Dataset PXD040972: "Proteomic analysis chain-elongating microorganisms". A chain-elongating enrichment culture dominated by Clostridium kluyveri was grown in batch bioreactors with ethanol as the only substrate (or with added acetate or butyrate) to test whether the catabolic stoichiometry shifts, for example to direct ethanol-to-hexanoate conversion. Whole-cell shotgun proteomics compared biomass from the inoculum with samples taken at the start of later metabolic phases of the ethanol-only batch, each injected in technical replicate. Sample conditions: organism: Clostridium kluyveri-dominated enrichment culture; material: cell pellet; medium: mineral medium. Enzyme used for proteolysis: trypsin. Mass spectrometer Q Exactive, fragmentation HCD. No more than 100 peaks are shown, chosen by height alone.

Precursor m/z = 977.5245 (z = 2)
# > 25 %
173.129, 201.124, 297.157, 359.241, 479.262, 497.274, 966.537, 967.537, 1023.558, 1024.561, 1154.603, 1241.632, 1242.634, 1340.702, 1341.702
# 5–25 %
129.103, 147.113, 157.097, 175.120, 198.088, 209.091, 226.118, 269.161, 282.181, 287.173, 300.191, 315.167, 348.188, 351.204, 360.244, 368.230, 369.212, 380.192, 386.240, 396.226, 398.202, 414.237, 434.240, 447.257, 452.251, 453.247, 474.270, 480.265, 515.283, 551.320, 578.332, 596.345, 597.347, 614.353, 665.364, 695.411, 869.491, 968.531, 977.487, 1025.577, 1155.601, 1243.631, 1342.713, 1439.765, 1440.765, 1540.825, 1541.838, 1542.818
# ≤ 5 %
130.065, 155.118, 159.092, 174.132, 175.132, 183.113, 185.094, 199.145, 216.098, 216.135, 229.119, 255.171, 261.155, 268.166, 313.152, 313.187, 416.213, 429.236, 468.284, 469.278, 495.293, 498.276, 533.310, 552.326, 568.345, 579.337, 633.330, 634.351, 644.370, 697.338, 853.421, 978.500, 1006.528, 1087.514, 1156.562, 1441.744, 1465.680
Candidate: VGGTVTVVSMGPPQAVDALR - 99%
PTMs: none; Formula: C84H144N24O27S; Mass error: -0.5 ppm; Matched intensity: 68%; Cleavages seen: 14 of 19; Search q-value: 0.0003; Neutral mass: 1953.034 Da; Order not fixed by the main ion series: V1-G2, G3-T4, P13-Q14, A15-V16, A18-L19
Fragment annotation: 175.120 y1 | 359.241 y3 | 474.270 y4 | 644.370 y6 | 869.491 y8 | 966.537 y9 | 1023.558 y10 | 1154.603 y11 | 1241.632 y12 | 1340.702 y13 | 1439.765 y14 | 1540.825 y15 | 157.097 b2 | 315.167 b4 | 414.237 b5 | 515.283 b6 | 614.353 b7 | 1006.528 y10-NH3 | 297.157 b4-H2O | 396.226 b5-H2O | 497.274 b6-H2O | 596.345 b7-H2O | 695.411 b8-H2O | 129.103 a2 | 287.173 a4 | 386.240 a5 | 198.088 int. GGT-H2O | 199.145 int. VV | 216.098 int. GGT | 226.118 int. PQ | 380.192 int. GPPQ | 360.244 y3 isotope | 498.276 b6-H2O isotope | 597.347 b7-H2O isotope | 967.537 y9 isotope | 1024.561 y10 isotope | 1155.601 y11 isotope | 1242.634 y12 isotope | 1243.631 y12 2nd isotope | 1341.702 y13 isotope | 1342.713 y13 2nd isotope | 1440.765 y14 isotope | 1541.838 y15 isotope
Another precursor seems to contribute: SIVEPSKDTTDYEHLQHMWWVSNK, 3+, precursor 977.46. Ions: 147.113 y1 | 201.124 b2 | 261.155 y2 | 300.191 b3 | 348.188 y3 | 429.236 b4 | 447.257 y4 | 1087.514 y8 | 1465.680 b13